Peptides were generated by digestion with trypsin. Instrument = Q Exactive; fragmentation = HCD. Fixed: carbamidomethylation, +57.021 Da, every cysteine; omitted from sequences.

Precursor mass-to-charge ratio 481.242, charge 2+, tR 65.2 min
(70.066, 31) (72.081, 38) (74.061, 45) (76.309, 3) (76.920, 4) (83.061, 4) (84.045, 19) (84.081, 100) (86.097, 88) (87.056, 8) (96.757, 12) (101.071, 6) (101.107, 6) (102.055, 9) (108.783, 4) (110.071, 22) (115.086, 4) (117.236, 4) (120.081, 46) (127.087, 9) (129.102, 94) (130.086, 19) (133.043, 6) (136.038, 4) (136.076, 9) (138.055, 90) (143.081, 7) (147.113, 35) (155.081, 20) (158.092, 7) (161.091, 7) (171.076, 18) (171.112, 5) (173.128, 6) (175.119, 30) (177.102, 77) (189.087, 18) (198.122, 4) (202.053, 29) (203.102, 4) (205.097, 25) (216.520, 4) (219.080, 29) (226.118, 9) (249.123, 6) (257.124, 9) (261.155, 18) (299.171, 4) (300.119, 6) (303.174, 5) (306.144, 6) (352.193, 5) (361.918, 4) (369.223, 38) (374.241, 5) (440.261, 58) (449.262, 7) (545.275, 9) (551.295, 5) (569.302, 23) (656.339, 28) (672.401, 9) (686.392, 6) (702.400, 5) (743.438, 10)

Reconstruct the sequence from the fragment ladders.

The neutral mass calculated from the precursor m/z 481.242 and charge 2+ is 960.469 Da.

y ions: C-terminus first, starting mass water plus a proton (19.018):
y1 175.119: +156.101 = R
y3 369.223: +194.104 = a mass that would fit P + P
y4 440.261: +71.038 = A
y5 569.302: +129.041 = E
y6 656.339: +87.037 = S
Last y -> MH+ (whole peptide): 305.14 = a gap that this step does not resolve

b series, N-terminal end first, starting from the mass of a proton (1.007):
b2 205.097: +204.090 = a gap that could be F + G
b3 306.144: +101.047 = T

Partial sequence: [204.090]TSEA[194.104]R.

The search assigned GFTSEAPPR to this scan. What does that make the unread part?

The gap of 204.090 is GF, calculated 204.090.
The gap of 194.104 is PP, calculated 194.106.
Calculated mass 960.466 Da; observed 960.469 Da.

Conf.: near certain, 99%
Ion assignments: 177.102 (a2) | 440.261 (y4) | 120.081 (imm. F) | 74.061 (imm. T) | 369.223 (y3) | 70.066 (imm. P) | 175.119 (y1) | 656.339 (y6) | 205.097 (b2) | 569.302 (y5) | 84.045 (imm. E-H2O) | 102.055 (imm. E) | 158.092 (y1-NH3) | 306.144 (b3) | 551.295 (y5-H2O) | 352.193 (y3-NH3)